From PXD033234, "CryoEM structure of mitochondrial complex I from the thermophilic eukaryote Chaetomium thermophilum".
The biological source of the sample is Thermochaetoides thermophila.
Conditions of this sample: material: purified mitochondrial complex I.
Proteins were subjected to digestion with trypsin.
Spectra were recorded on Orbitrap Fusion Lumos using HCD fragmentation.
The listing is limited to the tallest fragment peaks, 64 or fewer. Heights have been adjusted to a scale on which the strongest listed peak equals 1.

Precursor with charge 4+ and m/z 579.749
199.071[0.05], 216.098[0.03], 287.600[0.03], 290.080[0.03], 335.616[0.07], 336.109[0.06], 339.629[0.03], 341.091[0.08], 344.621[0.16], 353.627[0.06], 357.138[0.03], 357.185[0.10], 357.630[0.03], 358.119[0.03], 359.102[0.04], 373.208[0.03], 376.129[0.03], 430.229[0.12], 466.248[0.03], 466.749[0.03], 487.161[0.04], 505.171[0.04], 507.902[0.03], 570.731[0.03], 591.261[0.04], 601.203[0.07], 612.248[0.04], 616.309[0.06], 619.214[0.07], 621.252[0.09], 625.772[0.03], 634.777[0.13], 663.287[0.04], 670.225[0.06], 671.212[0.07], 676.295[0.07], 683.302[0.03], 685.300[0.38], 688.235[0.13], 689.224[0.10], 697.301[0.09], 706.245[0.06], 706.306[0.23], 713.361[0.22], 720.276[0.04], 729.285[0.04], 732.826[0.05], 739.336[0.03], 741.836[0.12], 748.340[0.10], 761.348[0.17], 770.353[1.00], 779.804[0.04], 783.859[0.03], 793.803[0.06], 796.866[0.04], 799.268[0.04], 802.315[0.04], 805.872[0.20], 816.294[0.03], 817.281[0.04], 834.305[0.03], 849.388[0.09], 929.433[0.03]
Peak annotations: 199.07 -> b2-17, 216.10 -> b2, 290.08 -> internal C(cam)E, 357.19 -> y6(2+), 358.12 -> b3-18, 359.10 -> b3-17, 373.21 -> y3, 376.13 -> b3, 430.23 -> y4, 487.16 -> b4-18, 505.17 -> b4, 591.26 -> y10(2+), 601.20 -> b5-18, 616.31 -> y5, 619.21 -> b5, 625.77 -> y11-18(2+), 634.78 -> y11(2+), 676.30 -> y12-18(2+), 685.30 -> y12(2+), 688.24 -> b6-18, 689.22 -> b6-17, 706.25 -> b6, 713.36 -> y6, 741.84 -> y13(2+), 761.35 -> y14-18(2+), 770.35 -> y14(2+), 796.87 -> y15-18(2+), 805.87 -> y15(2+), 816.29 -> b8-18, 817.28 -> b8-17, 834.31 -> b8, 849.39 -> y16(2+)
Peptide candidates:
1) QSC(cam)ENSAGLTSLTSEPWGPEK with a calcium ion in place of two protons (+37.947 Da) (unlocalised) (0.90)
Protein's organism: Chaetomium thermophilum